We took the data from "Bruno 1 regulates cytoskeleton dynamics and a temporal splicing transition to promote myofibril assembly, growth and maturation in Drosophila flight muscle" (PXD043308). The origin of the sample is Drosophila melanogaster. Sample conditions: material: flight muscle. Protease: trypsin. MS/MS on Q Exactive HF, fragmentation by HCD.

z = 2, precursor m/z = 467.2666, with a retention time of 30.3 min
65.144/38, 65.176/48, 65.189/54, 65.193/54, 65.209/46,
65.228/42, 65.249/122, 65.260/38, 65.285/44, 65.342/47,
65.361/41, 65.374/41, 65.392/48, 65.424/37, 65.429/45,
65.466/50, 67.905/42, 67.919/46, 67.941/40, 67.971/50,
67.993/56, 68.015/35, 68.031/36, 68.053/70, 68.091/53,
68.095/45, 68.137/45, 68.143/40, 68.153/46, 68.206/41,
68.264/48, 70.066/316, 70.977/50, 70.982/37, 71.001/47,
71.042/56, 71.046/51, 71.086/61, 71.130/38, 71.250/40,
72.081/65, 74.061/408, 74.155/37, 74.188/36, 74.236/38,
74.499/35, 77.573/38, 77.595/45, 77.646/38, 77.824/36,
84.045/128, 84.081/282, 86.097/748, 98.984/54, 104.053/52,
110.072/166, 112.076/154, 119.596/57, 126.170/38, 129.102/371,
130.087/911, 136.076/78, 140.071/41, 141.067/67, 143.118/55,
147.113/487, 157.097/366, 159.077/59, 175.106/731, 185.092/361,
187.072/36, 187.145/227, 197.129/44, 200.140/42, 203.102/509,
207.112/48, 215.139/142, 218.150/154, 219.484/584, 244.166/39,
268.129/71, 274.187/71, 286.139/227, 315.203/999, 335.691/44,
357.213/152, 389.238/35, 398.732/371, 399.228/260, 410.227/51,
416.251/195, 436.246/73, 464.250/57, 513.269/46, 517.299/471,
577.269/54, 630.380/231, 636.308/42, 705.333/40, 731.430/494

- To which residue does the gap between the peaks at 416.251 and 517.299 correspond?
  A difference of 101.048 is observed; it matches threonine (T), residue mass 101.048.

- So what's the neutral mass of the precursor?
  932.519 Da = 2 × (m/z − 1.00728).

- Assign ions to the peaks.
  147.113 y1 +K, 218.150 y2 +A, 315.203 y3 +P, 416.251 y4 +T, 517.299 y5 +T, 630.380 y6 +L, 731.430 y7 +T, 203.102 b2 +TT, 129.102 y1-H2O, 130.087 y1-NH3, 200.140 y2-H2O, 357.213 y7-H2O++, 185.092 b2-H2O, 286.139 b3-H2O, 399.228 b4-H2O, 74.061 a1, 175.106 a2, 187.145 internal TL-CO, 197.129 internal TL-H2O, 215.139 internal TL, 70.066 immonium P, 84.081 immonium K-NH3, 86.097 immonium L/I

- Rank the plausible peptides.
  TTTLTTPAK
ID confidence: very strong, 99%

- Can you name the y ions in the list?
  y1, y2, y3, y4, y5, y6 and y7.

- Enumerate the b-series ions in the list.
  b2.

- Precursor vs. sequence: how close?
  By calculation the m/z is 467.2662, which means an error of +0.8 ppm.

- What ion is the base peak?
  Identity of m/z 315.203: y3 - the last 3 residues (PAK), charge 1+.